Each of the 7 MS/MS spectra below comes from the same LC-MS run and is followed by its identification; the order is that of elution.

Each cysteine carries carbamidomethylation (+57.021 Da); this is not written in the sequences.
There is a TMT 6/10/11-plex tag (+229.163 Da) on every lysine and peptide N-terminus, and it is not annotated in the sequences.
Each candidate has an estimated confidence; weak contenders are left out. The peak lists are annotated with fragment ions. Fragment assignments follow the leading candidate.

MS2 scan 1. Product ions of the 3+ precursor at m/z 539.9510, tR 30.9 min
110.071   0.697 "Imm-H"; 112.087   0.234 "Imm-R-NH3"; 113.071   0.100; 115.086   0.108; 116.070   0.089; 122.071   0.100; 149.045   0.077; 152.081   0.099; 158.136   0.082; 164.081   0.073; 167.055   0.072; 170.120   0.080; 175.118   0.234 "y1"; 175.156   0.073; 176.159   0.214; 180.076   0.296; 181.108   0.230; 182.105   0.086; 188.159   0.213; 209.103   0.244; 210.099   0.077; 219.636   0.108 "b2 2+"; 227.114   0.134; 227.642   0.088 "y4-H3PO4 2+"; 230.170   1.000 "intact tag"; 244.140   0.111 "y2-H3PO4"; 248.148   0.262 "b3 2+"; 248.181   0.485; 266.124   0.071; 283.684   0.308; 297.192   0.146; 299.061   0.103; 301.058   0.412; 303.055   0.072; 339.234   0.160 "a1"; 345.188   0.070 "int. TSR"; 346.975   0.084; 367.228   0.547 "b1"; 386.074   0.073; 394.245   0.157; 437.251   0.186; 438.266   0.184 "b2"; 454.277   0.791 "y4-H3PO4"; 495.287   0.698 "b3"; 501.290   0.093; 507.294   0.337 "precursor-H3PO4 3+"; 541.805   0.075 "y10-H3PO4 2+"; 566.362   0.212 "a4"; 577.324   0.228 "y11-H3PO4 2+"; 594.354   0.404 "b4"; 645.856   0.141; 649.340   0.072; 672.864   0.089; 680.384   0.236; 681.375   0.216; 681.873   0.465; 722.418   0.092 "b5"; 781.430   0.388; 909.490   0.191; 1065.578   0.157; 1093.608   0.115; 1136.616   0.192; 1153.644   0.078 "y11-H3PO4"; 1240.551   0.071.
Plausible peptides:
1. HAGVQTSRPIS(ph)R - strong, 95%
Intensity explained: 49%
Source protein: Cerebellar degeneration-related protein 2-like (CDR2L, Q86X02)
Location: 383-394

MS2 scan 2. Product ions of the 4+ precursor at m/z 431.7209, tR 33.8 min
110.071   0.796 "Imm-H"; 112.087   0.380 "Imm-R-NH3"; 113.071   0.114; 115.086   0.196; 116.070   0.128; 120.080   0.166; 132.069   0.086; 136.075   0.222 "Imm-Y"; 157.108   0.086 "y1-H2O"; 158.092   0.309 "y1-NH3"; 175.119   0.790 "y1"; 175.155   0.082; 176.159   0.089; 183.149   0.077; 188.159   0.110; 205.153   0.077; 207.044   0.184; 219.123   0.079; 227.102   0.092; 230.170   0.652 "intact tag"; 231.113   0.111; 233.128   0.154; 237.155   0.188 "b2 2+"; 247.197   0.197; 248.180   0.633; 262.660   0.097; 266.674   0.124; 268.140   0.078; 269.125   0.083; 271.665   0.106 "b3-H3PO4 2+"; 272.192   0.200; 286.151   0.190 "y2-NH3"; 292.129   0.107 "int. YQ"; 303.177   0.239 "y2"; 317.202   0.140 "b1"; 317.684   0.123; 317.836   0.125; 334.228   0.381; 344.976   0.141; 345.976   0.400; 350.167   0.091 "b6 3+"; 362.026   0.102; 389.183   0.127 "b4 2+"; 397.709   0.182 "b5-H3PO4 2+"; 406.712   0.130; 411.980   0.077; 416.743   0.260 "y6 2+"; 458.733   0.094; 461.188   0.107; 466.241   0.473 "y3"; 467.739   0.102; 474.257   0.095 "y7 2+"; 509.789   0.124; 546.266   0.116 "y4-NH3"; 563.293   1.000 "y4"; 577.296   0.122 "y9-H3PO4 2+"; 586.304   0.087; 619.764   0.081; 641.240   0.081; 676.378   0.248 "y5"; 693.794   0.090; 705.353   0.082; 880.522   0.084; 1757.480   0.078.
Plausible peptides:
1. SRS(ph)HDRLPYQR - very strong, 98%
Intensity explained: 55%
Source protein: Dual specificity protein kinase CLK3 (CLK3, P49761)
Location: 49-59

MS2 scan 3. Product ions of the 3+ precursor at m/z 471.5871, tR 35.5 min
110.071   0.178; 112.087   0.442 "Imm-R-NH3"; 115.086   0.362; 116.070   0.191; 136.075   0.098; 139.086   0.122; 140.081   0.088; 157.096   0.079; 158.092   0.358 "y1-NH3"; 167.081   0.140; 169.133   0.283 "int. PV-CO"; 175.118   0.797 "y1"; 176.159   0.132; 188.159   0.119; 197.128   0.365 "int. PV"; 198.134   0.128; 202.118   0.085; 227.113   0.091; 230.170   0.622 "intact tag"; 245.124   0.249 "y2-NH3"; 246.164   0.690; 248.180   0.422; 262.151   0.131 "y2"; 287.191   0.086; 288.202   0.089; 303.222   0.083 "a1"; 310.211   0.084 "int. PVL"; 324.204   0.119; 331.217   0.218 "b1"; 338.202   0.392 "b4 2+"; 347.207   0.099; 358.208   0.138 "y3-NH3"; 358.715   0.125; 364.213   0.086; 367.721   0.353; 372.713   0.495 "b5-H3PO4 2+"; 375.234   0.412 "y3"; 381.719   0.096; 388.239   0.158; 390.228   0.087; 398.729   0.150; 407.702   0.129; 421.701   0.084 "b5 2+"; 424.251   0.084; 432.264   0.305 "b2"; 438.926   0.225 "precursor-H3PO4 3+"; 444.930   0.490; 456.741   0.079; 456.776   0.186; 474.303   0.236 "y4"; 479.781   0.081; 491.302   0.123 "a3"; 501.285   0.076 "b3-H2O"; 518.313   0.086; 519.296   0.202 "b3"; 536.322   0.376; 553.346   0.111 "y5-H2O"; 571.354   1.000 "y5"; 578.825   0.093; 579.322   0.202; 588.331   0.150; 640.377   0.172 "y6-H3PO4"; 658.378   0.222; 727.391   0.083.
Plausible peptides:
1. TTSRS(ph)PVLSR - very strong, 99%
Intensity explained: 53%
Source protein: Mitogen-activated protein kinase kinase kinase kinase 4 (MAP4K4, O95819)
Location: 627-636

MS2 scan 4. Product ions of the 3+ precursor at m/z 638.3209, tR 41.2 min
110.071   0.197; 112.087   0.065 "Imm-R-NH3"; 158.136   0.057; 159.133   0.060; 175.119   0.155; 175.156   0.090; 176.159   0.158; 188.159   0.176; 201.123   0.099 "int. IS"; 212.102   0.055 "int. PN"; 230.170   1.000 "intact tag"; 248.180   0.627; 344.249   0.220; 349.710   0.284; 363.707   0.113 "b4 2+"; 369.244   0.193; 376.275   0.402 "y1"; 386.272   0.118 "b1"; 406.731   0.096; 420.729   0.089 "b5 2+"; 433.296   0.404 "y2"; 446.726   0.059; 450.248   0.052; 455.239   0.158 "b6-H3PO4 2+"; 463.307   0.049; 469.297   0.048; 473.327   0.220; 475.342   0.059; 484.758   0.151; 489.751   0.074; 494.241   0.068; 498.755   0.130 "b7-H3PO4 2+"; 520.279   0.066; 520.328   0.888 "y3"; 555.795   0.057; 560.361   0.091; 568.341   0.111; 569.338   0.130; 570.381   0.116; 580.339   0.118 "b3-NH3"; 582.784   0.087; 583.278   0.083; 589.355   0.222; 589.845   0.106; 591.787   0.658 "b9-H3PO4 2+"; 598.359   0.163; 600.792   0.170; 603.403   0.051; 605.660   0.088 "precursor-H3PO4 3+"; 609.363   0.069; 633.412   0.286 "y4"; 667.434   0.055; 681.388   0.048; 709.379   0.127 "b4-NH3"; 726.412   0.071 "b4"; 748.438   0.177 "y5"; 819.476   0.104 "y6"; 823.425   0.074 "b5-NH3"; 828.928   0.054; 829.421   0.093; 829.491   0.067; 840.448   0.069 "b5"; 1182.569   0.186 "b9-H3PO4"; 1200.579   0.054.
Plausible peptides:
1. RPNENS(ph)SADISGK - strong, 90%
2. RPNENSS(ph)ADISGK - very weak, 5%
Too few site-determining ions to place the modification firmly.
Intensity explained: 52%
Source protein: Protein FAM83F (FAM83F, Q8NEG4)
Location: 474-486

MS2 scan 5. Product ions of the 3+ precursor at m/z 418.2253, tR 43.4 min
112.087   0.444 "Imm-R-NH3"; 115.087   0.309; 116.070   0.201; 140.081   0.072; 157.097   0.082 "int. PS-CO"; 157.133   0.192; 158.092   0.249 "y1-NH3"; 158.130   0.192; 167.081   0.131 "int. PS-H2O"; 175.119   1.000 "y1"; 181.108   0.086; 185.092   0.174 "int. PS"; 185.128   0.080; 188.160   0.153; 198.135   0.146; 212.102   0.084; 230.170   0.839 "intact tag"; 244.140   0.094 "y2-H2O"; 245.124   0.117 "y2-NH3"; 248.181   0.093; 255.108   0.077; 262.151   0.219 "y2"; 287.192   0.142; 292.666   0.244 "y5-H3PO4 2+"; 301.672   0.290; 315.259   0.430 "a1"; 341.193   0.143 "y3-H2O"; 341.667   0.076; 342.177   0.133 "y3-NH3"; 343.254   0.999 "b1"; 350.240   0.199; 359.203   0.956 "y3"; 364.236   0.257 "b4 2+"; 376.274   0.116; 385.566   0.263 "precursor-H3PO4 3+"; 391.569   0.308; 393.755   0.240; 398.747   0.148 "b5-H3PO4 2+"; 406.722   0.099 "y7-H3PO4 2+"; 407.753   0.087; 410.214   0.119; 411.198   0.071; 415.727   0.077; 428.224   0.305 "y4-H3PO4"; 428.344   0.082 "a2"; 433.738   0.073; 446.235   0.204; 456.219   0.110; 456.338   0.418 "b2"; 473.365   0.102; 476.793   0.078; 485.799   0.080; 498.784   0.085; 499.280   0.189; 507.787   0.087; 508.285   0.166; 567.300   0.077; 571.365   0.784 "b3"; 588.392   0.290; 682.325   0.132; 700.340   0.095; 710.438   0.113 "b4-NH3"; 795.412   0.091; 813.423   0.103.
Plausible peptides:
1. LLDRS(ph)PSR - very strong, 99%
Intensity explained: 62%
Source protein: Cyclin-dependent kinase-like 5 (CDKL5, O76039)
Location: 302-309

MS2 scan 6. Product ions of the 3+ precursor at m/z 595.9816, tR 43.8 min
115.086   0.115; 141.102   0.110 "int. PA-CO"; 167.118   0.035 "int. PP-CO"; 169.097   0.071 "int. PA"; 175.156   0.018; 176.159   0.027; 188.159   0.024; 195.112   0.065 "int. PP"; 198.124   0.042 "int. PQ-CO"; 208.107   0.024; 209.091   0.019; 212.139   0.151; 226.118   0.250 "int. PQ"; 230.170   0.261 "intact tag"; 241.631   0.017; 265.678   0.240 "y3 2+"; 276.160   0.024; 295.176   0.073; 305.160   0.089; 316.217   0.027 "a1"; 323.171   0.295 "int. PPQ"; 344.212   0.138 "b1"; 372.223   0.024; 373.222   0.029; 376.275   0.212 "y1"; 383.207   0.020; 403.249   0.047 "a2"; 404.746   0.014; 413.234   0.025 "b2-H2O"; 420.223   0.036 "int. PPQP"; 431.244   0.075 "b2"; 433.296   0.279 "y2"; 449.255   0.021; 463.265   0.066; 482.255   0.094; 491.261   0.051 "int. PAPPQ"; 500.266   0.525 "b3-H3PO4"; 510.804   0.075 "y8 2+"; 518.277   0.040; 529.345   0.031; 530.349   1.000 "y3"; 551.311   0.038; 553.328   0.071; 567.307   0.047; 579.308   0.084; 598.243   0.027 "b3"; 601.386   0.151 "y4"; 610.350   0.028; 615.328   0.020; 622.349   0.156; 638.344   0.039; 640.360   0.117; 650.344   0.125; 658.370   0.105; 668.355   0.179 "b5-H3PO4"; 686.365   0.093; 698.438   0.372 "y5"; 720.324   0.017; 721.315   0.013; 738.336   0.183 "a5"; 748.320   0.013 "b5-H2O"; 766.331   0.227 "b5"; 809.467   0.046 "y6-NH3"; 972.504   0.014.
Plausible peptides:
1. NSS(ph)PAPPQPAPGK - very strong, 98%
Intensity explained: 73%
Source protein: Cyclin-dependent kinase 12 (CDK12, Q9NYV4)
Location: 1081-1093

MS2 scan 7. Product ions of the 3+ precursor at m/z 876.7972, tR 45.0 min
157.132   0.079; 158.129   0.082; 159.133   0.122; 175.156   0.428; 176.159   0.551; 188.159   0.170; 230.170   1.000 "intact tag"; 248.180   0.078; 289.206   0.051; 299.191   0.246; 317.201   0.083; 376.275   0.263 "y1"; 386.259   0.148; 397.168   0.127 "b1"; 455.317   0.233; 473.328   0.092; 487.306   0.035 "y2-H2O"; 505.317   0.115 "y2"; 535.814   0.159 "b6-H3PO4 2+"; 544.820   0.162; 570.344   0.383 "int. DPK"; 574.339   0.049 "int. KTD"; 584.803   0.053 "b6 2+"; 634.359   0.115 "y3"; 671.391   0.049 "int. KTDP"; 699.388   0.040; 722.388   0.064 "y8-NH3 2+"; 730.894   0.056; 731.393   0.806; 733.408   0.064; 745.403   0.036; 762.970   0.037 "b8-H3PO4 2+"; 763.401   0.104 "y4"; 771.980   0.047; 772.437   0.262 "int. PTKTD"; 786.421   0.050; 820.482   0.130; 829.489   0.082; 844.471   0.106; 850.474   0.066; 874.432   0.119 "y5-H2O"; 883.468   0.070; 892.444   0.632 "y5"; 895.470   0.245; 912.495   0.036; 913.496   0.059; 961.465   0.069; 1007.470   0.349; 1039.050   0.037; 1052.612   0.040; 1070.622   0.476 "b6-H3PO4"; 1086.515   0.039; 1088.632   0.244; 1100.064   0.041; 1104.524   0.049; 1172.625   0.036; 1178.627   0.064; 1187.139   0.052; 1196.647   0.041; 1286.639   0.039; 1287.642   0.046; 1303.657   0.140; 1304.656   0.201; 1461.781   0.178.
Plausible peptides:
1. S(ph)PTKTDPKNEEEEK - strong, 85%
2. anything else - very weak, 15%
Intensity explained: 40%
Source protein: DBIRD complex subunit ZNF326 (ZNF326, Q5BKZ1)
Location: 270-283

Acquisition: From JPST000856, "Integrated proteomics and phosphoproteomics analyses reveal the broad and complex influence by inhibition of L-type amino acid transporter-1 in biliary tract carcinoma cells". organism=Homo sapiens. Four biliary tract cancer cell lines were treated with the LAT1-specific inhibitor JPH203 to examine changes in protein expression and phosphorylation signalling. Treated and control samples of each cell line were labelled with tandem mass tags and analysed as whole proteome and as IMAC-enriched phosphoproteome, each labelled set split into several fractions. The protease used was trypsin. MS/MS acquired on Q Exactive.